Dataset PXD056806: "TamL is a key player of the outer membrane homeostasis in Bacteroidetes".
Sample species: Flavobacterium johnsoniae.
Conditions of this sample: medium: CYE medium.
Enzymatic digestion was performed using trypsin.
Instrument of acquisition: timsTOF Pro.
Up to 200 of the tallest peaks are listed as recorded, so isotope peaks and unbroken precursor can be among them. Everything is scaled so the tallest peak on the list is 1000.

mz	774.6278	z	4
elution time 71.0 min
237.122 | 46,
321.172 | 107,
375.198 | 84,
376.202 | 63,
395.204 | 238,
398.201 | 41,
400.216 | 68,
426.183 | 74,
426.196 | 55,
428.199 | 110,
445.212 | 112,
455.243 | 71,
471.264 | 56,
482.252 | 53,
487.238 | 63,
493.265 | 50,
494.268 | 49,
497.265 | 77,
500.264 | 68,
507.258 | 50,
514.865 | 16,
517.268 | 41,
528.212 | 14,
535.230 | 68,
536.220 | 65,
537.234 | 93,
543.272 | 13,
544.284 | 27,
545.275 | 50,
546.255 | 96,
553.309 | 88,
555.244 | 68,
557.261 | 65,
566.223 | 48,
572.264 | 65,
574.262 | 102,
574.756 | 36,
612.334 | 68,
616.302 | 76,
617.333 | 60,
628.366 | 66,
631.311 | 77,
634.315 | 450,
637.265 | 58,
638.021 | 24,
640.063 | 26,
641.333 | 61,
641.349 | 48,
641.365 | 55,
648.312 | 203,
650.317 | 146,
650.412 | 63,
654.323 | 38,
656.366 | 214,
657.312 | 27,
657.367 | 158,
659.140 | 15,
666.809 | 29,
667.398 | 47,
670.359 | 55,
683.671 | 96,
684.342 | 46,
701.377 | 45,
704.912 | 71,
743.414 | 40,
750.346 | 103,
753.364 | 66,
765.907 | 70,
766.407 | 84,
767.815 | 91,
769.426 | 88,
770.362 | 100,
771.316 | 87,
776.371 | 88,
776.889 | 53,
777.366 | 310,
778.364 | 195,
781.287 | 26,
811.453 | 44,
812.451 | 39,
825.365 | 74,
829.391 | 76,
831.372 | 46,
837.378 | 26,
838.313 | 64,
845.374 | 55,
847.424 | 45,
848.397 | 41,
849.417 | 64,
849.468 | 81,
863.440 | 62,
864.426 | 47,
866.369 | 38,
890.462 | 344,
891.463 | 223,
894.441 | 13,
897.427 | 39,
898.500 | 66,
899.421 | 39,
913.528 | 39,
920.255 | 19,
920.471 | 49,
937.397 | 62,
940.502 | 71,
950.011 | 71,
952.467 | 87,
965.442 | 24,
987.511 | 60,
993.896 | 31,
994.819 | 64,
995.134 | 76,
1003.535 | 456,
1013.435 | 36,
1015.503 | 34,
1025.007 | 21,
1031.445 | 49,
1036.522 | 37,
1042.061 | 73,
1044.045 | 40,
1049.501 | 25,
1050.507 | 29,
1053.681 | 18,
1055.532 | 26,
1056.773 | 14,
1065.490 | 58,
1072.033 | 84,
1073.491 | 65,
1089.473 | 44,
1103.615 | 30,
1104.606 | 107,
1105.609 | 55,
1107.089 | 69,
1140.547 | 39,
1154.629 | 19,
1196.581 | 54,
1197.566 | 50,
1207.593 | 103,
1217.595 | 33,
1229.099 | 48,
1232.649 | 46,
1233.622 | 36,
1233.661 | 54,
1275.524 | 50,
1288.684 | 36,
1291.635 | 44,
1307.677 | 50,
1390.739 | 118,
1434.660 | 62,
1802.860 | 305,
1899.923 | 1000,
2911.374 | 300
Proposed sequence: LADNGAHALGEFPGGDEVKYNEGIFVGYR
Certainty: good, 90%
Modified residues: none; Calculated mass: 3094.4785 Da; Intensity explained: 24%; Bond coverage: 14 of 28; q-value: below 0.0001; From protein: Candidate beta-glycosidase Glycoside hydrolase family 3 (Fjoh_3389, A5FEH0); Location: 572-600; Precursor neutral mass: 3094.482 Da; Residues the ladder does not order: D3-A8, G14-E17, V18-K19, Y20-N21, G23-I24, F25-V26, G27-R29
Peak assignments: 1899.92 = y17 | 1802.86 = y16 | 2911.37 = y27 | 395.20 = y3 | 321.17 = y5²⁺ | 750.35 = b8 | 770.36 = prec-NH3⁴⁺ | 940.50 = y8 | 555.24 = internal PGGDEV | 994.82 = y28³⁺ | 863.44 = b9 | 641.33 = y5 | 1196.58 = b12 | 482.25 = y12³⁺ | 920.47 = b10 | 864.43 = y15-H2O²⁺ | 811.45 = y7 | 812.45 = y7 M+1 | 1036.52 = y9-H2O | 1015.50 = y18-NH3²⁺ | 1217.60 = y10 | 666.81 = b14-H2O²⁺ | 1050.51 = b11 M+1 | 1049.50 = b11